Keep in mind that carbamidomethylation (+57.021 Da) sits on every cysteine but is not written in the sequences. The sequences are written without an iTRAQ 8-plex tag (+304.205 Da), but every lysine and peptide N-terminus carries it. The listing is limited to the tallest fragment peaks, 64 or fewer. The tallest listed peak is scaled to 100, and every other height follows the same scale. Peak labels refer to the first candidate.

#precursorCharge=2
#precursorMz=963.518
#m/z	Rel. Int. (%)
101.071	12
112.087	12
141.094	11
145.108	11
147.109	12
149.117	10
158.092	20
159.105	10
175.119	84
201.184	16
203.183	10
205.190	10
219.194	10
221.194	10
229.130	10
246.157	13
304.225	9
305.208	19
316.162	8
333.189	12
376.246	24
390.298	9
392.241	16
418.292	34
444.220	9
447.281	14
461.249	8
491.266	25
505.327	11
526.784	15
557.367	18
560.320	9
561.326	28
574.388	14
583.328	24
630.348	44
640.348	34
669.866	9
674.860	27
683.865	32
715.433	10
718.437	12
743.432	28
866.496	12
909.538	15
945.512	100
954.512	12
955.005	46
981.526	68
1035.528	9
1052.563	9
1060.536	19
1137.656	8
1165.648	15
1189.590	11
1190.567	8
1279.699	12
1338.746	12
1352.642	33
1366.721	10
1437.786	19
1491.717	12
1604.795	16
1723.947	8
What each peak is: y1+ at 175.12, y2+ at 246.16, y3+ at 333.19, y4+ at 461.25, y5+ at 560.32, y9+ at 945.51, y10+ at 1060.54, y11+ at 1189.59, y12+ at 1352.64, b1+ at 418.29, b2+ at 574.39, b4+ at 866.50, b5+ at 981.53, b6+ at 1052.56, b7+ at 1165.65, b7++ at 583.33, b8+ at 1279.70, b8++ at 640.35, b9+ at 1366.72, b9++ at 683.87, y1-NH3+ at 158.09, y2-NH3+ at 229.13, y3-NH3+ at 316.16, y4-NH3+ at 444.22, y13-NH3+ at 1491.72, b2-NH3+ at 557.37, b6-NH3+ at 1035.53, b9-H2O++ at 674.86, a1+ at 390.30, a7+ at 1137.66, precursor-H2O++ at 954.51, precursor-NH3++ at 955.01, imm. Q at 101.07, imm. R-NH3 at 112.09
Best candidate: LRYEDALNSVQSAR (secure)
Formula: C75[13C]7H136N25[15N]O27 | Calculated monoisotopic mass: 1925.0273 Da | Backbone bonds with an ion: 13 of 13 | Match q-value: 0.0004 | Protein match: 60 kDa chaperonin (PTTT1_LOCUS29181, A0A8J9X3L6) | Measured neutral mass: 1925.021 Da

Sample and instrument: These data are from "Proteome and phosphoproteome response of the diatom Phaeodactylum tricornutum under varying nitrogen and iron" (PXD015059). Sample origin: Phaeodactylum tricornutum. Experimental condition: material: cells. The digest was prepared with trypsin. Instrument for these spectra: LTQ Orbitrap Velos.